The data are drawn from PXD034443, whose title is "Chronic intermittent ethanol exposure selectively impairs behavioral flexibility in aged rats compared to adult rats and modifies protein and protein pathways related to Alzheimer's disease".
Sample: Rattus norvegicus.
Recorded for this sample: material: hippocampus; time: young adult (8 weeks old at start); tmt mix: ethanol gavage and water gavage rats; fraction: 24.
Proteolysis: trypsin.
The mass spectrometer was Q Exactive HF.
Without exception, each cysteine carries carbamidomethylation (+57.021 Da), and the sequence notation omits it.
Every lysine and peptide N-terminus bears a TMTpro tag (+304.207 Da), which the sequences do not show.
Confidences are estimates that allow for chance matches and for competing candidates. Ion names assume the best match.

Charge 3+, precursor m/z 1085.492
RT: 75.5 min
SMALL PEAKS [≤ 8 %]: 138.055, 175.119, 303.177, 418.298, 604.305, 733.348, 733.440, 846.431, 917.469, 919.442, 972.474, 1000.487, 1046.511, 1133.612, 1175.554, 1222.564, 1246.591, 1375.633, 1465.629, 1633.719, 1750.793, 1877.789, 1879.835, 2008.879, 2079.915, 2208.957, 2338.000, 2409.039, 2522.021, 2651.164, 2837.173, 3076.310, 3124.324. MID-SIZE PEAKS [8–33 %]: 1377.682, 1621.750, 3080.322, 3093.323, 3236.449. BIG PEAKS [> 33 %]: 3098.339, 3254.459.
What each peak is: {"175.119": "y1+", "303.177": "y2+", "604.305": "y5+", "733.348": "y6+", "846.431": "y7+", "917.469": "y8+", "1046.511": "y9+", "1175.554": "y10+", "1246.591": "y11+", "1375.633": "y12+", "1633.719": "y14+", "1877.789": "y16+", "2522.021": "y21+", "2837.173": "y24+", "418.298": "b1+", "733.440": "b4+", "1133.612": "b7+", "1377.682": "b9+", "1621.750": "b11+", "1750.793": "b12+", "1879.835": "b13+", "2008.879": "b14+", "2079.915": "b15+", "2208.957": "b16+", "2338.000": "b17+", "2409.039": "b18+", "2651.164": "b20+", "3254.459": "precursor+"}
Candidates:
* ILSDREDEDEDEEEAEEALETAEQR: very strong
Formula: C125[13C]7H209N33[15N]2O60
Calculated mass: 3253.4555 Da
Share of listed intensity explained: 70%
Cleavages seen: 16 of 24
From protein: Phosphoinositide phospholipase C (Plcd3, A0ABK0LMR7)
Species: Rattus norvegicus
Measured neutral mass: 3253.454 Da